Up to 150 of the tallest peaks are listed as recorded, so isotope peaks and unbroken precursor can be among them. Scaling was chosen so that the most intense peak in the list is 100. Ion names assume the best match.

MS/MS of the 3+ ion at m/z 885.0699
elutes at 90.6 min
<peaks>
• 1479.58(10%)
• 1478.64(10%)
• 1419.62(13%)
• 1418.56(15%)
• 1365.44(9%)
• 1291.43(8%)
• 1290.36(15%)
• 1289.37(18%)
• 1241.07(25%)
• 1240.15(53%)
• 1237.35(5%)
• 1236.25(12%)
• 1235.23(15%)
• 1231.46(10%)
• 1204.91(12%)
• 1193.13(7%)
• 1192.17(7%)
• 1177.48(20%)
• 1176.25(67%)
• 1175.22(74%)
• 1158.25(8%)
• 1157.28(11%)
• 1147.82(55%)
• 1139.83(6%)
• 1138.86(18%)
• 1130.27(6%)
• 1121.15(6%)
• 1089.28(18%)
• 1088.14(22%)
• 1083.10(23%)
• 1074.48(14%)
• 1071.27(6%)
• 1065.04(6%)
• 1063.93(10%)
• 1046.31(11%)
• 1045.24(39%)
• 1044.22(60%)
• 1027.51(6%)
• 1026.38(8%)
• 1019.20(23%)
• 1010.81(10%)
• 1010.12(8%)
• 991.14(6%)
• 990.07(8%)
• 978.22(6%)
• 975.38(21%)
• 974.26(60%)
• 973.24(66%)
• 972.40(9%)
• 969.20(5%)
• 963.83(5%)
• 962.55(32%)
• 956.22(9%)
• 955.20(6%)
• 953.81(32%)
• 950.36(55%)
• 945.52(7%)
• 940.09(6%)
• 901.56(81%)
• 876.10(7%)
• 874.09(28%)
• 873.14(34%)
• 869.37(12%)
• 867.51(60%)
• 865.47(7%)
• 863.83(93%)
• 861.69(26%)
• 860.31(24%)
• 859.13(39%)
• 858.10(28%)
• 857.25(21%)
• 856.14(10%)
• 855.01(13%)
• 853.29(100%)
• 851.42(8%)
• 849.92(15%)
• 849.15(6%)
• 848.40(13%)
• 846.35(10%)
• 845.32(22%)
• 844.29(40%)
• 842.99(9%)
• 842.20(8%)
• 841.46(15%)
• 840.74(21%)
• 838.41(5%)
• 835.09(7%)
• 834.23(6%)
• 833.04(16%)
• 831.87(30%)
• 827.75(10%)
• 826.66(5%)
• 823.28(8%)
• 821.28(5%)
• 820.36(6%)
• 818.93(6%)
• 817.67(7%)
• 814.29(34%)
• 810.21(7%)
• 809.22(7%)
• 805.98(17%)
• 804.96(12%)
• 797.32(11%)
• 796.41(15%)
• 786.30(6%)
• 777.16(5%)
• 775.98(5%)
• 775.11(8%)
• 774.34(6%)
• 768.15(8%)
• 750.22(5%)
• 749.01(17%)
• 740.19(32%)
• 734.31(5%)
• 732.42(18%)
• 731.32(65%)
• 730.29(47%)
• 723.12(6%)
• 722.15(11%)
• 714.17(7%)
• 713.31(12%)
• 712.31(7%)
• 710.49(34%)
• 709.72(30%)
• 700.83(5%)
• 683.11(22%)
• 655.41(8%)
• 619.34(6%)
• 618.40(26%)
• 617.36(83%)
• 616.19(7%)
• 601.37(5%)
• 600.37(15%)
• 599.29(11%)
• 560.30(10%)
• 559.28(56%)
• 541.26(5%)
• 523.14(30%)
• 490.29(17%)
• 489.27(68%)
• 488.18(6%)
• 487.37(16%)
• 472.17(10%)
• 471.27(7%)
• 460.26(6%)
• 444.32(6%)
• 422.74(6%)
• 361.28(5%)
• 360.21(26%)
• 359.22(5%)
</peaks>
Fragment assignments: 359.22 -> b1 | 360.21 -> y3 | 361.28 -> y3 iso1 | 460.26 -> b2 | 489.27 -> y4 | 490.29 -> y4 iso1 | 559.28 -> b3 | 560.30 -> b3 iso1 | 616.19 -> b4 | 617.36 -> y5 | 683.11 -> y11(2+) | 709.72 -> b11(2+) | 712.31 -> y6-18 | 730.29 -> y6 | 731.32 -> b5 | 732.42 -> b5 iso1 | 740.19 -> y12(2+) | 840.74 -> y14(2+) or b13(2+) | 842.20 -> y7-17 | 844.29 -> b6 | 845.32 -> b6 iso1 | 859.13 -> y7 | 860.31 -> y7 iso1 | 962.55 -> b15(2+) | 973.24 -> b7 | 1019.20 -> y17(2+) or b16(2+) | 1026.38 -> b8-18 | 1027.51 -> b8-18 iso1 | 1044.22 -> b8 | 1045.24 -> b8 iso1 | 1071.27 -> y9-17 | 1083.10 -> b17(2+) | 1147.82 -> y20(2+) or b18(2+) | 1235.23 -> y10 | 1236.25 -> y10 iso1 | 1240.15 -> b20(2+) | 1289.37 -> b10 | 1290.36 -> b10 iso1 | 1418.56 -> b11 | 1419.62 -> b11 iso1 | 1478.64 -> y12 | 1479.58 -> y12 iso1
Shortlist:
  (tmt)-ETVGDLEAMNEM(ox)NDELQENAR | 99%
Modifications: a TMT 6/10/11-plex tag on the N-terminus and oxidation on M12
Precursor error: +1.2 ppm
Intensity explained: 40%
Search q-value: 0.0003
Protein match: Dynactin subunit 1 (DCTN1, Q14203)
Taxon: Homo sapiens
Precursor neutral mass: 2652.188 Da
Residues whose order the peaks leave open: M12-D14, N19-A20

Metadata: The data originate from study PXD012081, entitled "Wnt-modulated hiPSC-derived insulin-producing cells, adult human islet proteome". This one is from Homo sapiens. Recorded for this sample: run type: fraction series; material: hiPSC-derived pancreatic endocrine cells and adult pancreatic islets (mixed in TMT pool); extract: basic pH reversed-phase peptide fraction. Digested with trypsin. Fragmentation by CID; spectra measured on Orbitrap Fusion. Fragment m/z values are accurate only to about 0.5.